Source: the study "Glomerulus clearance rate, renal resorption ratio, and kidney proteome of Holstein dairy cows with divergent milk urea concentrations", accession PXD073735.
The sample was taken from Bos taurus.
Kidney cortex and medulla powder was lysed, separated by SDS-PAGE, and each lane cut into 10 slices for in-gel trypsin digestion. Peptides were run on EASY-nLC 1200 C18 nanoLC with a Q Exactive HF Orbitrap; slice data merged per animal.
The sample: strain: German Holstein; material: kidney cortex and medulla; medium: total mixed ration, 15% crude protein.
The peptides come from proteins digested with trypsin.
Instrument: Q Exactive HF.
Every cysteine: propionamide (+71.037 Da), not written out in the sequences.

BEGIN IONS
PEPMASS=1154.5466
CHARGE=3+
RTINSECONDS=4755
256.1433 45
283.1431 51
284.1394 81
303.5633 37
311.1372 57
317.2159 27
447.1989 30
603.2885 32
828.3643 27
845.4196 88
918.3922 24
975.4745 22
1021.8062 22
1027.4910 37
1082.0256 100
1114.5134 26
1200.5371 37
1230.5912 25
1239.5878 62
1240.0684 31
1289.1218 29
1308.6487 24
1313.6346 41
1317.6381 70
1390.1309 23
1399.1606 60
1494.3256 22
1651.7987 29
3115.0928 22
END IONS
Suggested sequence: YFAPWYGVAEDPVTGSAHTVLSSYW[+15.9949]SEQLGK
Confidence: doubtful, 35%
Interpreted peaks:
y3+ 317.2159
y10+ 1200.5371
y11+ 1313.6346
y20++ 1082.0256
y23++ 1239.5878
y24++ 1289.1218
y25++ 1317.6381
y26++ 1399.1606
y28+++ 1027.4910
b2+ 311.1372
b6+ 828.3643
y7-H2O+ 845.4196
y18-NH3++ 975.4745
y23-H2O++ 1230.5912
a2+ 283.1431
internal PW-CO 256.1433
internal PW 284.1394
internal PWY 447.1989
internal PWYGV 603.2885